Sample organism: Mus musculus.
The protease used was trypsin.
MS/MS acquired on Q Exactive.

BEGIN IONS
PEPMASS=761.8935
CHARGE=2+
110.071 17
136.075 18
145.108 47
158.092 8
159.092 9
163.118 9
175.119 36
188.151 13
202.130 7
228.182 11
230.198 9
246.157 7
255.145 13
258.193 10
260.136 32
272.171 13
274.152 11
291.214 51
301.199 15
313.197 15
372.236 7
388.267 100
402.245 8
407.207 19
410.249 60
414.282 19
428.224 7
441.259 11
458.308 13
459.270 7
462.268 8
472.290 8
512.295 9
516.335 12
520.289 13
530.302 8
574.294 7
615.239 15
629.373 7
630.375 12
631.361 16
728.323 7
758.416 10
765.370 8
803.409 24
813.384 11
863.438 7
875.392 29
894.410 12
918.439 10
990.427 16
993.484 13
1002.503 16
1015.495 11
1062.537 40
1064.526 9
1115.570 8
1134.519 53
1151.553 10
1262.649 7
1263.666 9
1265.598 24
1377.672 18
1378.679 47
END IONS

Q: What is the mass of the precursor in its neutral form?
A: The expression (m/z − 1.00728) × 2 evaluates to 1521.772 Da.

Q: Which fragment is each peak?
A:
ion	m/z
y1 +R	175.119
y2 +P	272.171
y6	765.370
y7 +E	894.410
y8 +V	993.484
y9 +A	1064.526
y10 +S	1151.553
y11 +N	1265.598
b1 +(+144.10)-L	258.193
b2 +N	372.236
b3 +S	459.270
b4 +A	530.302
b5 +V	629.373
b6 +E	758.416
b7 +C(+57.02)	918.439
y1-NH3	158.092
y2-NH3	255.145
y10-NH3	1134.519
b3-H2O	441.259
b4-H2O	512.295
a1	230.198
imm. Y	136.075
tag ion	145.108

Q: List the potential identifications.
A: (+144.10)-LNSAVEC(+57.02)VAYPR [confident]

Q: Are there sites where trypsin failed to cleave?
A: Zero.

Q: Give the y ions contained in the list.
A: y1, y2, y6, y7, y8, y9, y10 and y11.

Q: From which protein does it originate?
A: Adenylyltransferase and sulfurtransferase MOCS3 (Mocs3, A2BDX3), residues 148 to 159.